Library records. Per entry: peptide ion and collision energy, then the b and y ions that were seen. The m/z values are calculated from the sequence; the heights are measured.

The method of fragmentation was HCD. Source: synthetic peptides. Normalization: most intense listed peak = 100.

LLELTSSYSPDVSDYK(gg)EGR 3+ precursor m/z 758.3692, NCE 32
• 175.119 → 4 "y(1)+"
• 181.095 → 1 "y(3)++"
• 227.175 → 57 "b(2)+"
• 232.140 → 14 "y(2)+"
• 356.218 → 37 "b(3)+"
• 361.183 → 14 "y(3)+"
• 383.696 → 3 "y(5)++"
• 441.209 → 2 "y(6)++"
• 469.302 → 4 "b(4)+"
• 484.725 → 3 "y(7)++"
• 534.259 → 4 "y(8)++"
• 570.350 → 3 "b(5)+"
• 591.773 → 2 "y(9)++"
• 603.321 → 16 "y(4)+"
• 640.299 → 43 "y(10)++"
• 683.815 → 16 "y(11)++"
• 744.414 → 1 "b(7)+"
• 765.347 → 3 "y(12)++"
• 766.384 → 39 "y(5)+"
• 852.379 → 2 "y(14)++"
• 881.411 → 27 "y(6)+"
• 968.443 → 76 "y(7)+"
• 1067.512 → 28 "y(8)+"
• 1182.539 → 21 "y(9)+"
• 1279.591 → 100 "y(10)+"
• 1366.623 → 33 "y(11)+"
• 1529.687 → 7 "y(12)+"
• 1616.719 → 3 "y(13)+"
• 1703.751 → 2 "y(14)+"

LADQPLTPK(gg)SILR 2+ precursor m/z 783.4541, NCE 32
• 175.119 → 4 "y(1)+"
• 185.128 → 15 "b(2)+"
• 288.203 → 2 "y(2)+"
• 300.155 → 11 "b(3)+"
• 414.259 → 7 "y(6)++"
• 428.214 → 8 "b(4)+"
• 464.782 → 4 "y(7)++"
• 488.319 → 4 "y(4)+"
• 525.267 → 2 "b(5)+"
• 569.851 → 14 "y(9)++"
• 633.880 → 1 "y(10)++"
• 730.457 → 1 "y(5)+"
• 739.398 → 2 "b(7)+"
• 827.510 → 58 "y(6)+"
• 928.557 → 27 "y(7)+"
• 1041.641 → 14 "y(8)+"
• 1138.694 → 100 "y(9)+"
• 1266.753 → 3 "y(10)+"
• 1381.780 → 4 "y(11)+"

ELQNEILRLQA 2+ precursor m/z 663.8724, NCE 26
• 218.114 → 28 "y(2)+"
• 243.134 → 13 "b(2)+"
• 331.198 → 25 "y(3)+"
• 371.193 → 16 "b(3)+"
• 487.299 → 100 "y(4)+"
• 498.777 → 23 "b(8)++"
• 542.809 → 51 "y(9)++"
• 600.383 → 74 "y(5)+"
• 614.278 → 33 "b(5)+"
• 619.349 → 19 "b(10)++"
• 713.467 → 84 "y(6)+"
• 727.362 → 14 "b(6)+"
• 842.509 → 37 "y(7)+"
• 956.552 → 85 "y(8)+"
• 996.547 → 34 "b(8)+"
• 1084.611 → 32 "y(9)+"
• 1109.631 → 30 "b(9)+"

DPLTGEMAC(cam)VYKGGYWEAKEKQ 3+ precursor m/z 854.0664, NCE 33
• 147.076 → 100 "y(1)+"
• 213.087 → 64 "b(2)+"
• 275.171 → 35 "y(2)+"
• 326.171 → 44 "b(3)+"
• 404.214 → 14 "y(3)+"
• 427.219 → 20 "b(4)+"
• 532.309 → 15 "y(4)+"
• 603.346 → 23 "y(5)+"
• 613.283 → 17 "b(6)+"
• 873.419 → 17 "y(14)++"
• 974.458 → 22 "y(16)++"
• 1038.979 → 10 "y(17)++"
• 1067.490 → 34 "y(18)++"
• 1118.014 → 57 "y(19)++"
• 1174.556 → 12 "y(20)++"
• 1195.574 → 32 "y(10)+"
• 1486.733 → 10 "y(12)+"